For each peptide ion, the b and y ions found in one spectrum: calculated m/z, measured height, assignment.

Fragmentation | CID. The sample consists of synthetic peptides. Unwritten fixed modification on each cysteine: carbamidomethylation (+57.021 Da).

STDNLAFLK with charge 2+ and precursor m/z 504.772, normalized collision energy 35
147.11,"32" y1+
189.09,"211" b2+
260.20,"147" y2+
304.11,"33" b3+
353.22,"2" y6++
407.27,"346" y3+
410.73,"21" y7++
418.16,"47" b4+
461.26,"103" y8++
478.30,"409" y4+
531.24,"153" b5+
591.39,"92" y5+
602.28,"105" b6+
705.43,"176" y6+
749.35,"68" b7+
820.46,"999" y7+
862.43,"114" b8+
921.50,"15" y8+

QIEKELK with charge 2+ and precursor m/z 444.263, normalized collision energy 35
147.11,"290" y1+
242.15,"242" b2+
260.20,"999" y2+
314.67,"139" b5++
371.19,"106" b3+
371.21,"106" b6++
380.23,"385" y6++
389.24,"308" y3+
517.33,"191" y4+
628.33,"607" b5+
646.38,"660" y5+
741.41,"265" b6+
759.46,"240" y6+

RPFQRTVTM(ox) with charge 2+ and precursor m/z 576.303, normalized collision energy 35
166.05,"36" y1+
254.16,"172" b2+
265.15,"16" b4++
267.10,"219" y2+
312.16,"2" y5++
343.20,"186" b5++
366.17,"29" y3+
376.19,"32" y6++
393.72,"116" b6++
401.23,"41" b3+
443.26,"240" b7++
467.22,"69" y4+
493.78,"999" b8++
498.25,"108" y8++
529.29,"99" b4+
623.32,"34" y5+
685.39,"126" b5+
751.38,"82" y6+
885.51,"19" b7+
898.45,"122" y7+
986.55,"59" b8+
995.50,"513" y8+

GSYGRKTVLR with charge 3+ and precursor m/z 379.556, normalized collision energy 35
144.61,"1" y2++
145.06,"56" b2+
175.12,"39" y1+
194.14,"10" y3++
244.66,"26" y4++
261.13,"2" b5++
288.20,"108" y2+
308.12,"12" b3+
308.71,"11" y5++
387.27,"118" y3+
415.27,"502" y7++
425.23,"8" b8++
481.77,"16" b9++
488.32,"210" y4+
496.80,"999" y8++
521.25,"11" b5+
540.32,"18" y9++
616.41,"5" y5+
649.34,"77" b6+
750.39,"1" b7+

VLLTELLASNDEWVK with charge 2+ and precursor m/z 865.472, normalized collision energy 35
246.18,"22" y2+
326.24,"20" b3+
427.29,"17" b4+
432.26,"142" y3+
439.21,"16" y7++
531.27,"7" y9++
556.33,"67" b5+
561.30,"82" y4+
652.33,"41" y11++
669.42,"223" b6+
676.33,"121" y5+
702.85,"9" y12++
759.40,"35" y13++
782.50,"352" b7+
790.37,"431" y6+
815.94,"8" y14++
853.54,"406" b8+
877.41,"905" y7+
940.57,"103" b9+
948.44,"999" y8+
1054.61,"32" b10+
1061.53,"357" y9+
1169.64,"64" b11+
1174.61,"149" y10+
1298.68,"135" b12+
1303.65,"54" y11+
1404.70,"52" y12+
1484.76,"130" b13+
1517.78,"18" y13+
1583.83,"187" b14+

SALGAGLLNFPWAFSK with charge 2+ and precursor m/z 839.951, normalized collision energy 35
234.14,"6" y2+
272.16,"6" b3+
329.18,"11" b4+
381.21,"173" y3+
400.22,"59" b5+
452.25,"102" y4+
457.24,"36" b6+
498.75,"2" y8++
555.29,"3" y9++
570.32,"182" b7+
611.83,"5" y10++
638.33,"70" y5+
640.35,"10" y11++
675.86,"19" y12++
683.41,"235" b8+
704.37,"202" y13++
735.38,"841" y6+
760.92,"344" y14++
796.44,"16" y15++
797.45,"200" b9+
882.45,"617" y7+
944.52,"394" b10+
996.49,"999" y8+
1041.57,"21" b11+
1109.58,"907" y9+
1222.66,"165" y10+
1227.65,"81" b12+
1279.68,"456" y11+
1298.69,"234" b13+
1350.72,"66" y12+
1407.74,"84" y13+
1445.76,"390" b14+
1520.83,"4" y14+
1532.79,"52" b15+